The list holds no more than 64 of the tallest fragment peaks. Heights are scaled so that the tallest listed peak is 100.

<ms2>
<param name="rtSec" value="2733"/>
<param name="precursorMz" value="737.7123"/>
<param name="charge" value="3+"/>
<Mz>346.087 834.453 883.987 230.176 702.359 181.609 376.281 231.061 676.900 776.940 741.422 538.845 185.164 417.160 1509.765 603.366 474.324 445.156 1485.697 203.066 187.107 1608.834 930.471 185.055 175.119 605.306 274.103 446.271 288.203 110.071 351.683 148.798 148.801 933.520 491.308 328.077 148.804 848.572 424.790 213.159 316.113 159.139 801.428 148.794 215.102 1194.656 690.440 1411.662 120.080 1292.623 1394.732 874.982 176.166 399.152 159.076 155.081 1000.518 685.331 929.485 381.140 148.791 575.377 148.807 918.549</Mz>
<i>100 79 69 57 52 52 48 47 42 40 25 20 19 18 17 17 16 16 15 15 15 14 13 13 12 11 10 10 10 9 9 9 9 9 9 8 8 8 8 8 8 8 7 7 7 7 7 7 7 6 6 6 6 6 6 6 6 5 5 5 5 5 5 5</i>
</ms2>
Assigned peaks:
- 120.080: imm F
- 203.066: a2
- 231.061: b2
- 328.077: b3-H2O
- 346.087: b3
- 376.281: y1
- 424.790: y3++
- 445.156: b4
- 474.324: y4++
- 491.308: y2
- 538.845: y5++
- 603.366: y6++
- 676.900: y7++
- 741.422: y8++
- 776.940: y9++
- 834.453: y10++
- 848.572: y3
- 874.982: y11-H2O++
- 883.987: y11++
- 933.520: y12++
Likeliest peptide: DDDVVDAEFEEVK[+229.1629]DK[+229.1629] [very strong]
Modifications: a TMT 6/10/11-plex tag on K13 and a TMT 6/10/11-plex tag on K15; Elemental formula: C90[13C]8H153N19[15N]2O36; Monoisotopic mass: 2210.0996 Da; Backbone bonds with an ion: 13 of 14; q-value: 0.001; Protein match: Chaperone protein DnaK (dnaK, P0A6Z0); Order not fixed by the main ion series: none

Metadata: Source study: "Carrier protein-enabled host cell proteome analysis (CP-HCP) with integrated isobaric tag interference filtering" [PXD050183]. This one is from Escherichia coli. Enzyme used for proteolysis: trypsin. Mass spectrometer: Orbitrap Fusion. Fragmentation method: HCD.